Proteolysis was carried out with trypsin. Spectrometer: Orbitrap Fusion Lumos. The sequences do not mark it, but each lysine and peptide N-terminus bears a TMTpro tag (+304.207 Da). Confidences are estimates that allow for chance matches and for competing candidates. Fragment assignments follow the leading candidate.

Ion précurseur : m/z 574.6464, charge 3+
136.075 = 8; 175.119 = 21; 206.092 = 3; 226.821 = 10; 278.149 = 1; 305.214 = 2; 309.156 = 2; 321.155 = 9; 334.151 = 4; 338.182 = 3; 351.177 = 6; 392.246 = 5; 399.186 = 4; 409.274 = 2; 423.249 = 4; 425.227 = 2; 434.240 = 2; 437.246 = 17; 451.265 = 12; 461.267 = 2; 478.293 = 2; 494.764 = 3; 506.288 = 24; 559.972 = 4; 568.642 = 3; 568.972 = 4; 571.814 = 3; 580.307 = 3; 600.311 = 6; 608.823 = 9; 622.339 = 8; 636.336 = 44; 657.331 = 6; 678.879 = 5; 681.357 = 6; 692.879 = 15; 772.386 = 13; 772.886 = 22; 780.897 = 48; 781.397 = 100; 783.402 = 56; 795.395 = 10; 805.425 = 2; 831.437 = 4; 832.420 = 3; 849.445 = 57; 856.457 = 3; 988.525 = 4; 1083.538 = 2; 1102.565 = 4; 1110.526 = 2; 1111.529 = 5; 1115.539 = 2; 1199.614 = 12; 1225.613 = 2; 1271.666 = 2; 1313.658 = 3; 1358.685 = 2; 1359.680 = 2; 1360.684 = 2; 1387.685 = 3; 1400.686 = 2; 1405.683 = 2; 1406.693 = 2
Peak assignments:
* 175.119 = y1
* 338.182 = y2
* 451.265 = y3
* 580.307 = y4
* 681.357 = y5
* 849.445 = y7
* 425.227 = y7(2+)
* 608.823 = y10(2+)
* 392.246 = b1
* 506.288 = b2
* 437.246 = b5(2+)
* 571.814 = b8(2+)
* 1271.666 = b9
* 636.336 = b9(2+)
* 692.879 = b10(2+)
* 321.155 = y2-17
* 434.240 = y3-17
* 831.437 = y7-18
* 832.420 = y7-17
* 988.525 = y8-17
* 494.764 = y8-17(2+)
* 1102.565 = y9-17
* 1199.614 = y10-17
* 600.311 = y10-17(2+)
* 1313.658 = y11-17
* 657.331 = y11-17(2+)
* 856.457 = b5-17
* 478.293 = a2
* 568.642 = p-18(3+)
* 568.972 = p-17(3+)
* 399.186 = internal PATE
* 136.075 = imm Y
* 305.214 = cleaved tag
Top candidate: SNPNRPATEIYR
P(correct): 99%
Modified residues: only the fixed ones | Explained intensity: 48% | Backbone bonds with an ion: 8 of 11 | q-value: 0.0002 | Observed mass: 1720.917 Da | Order not fixed by the main ion series: P3-R5, P6-A7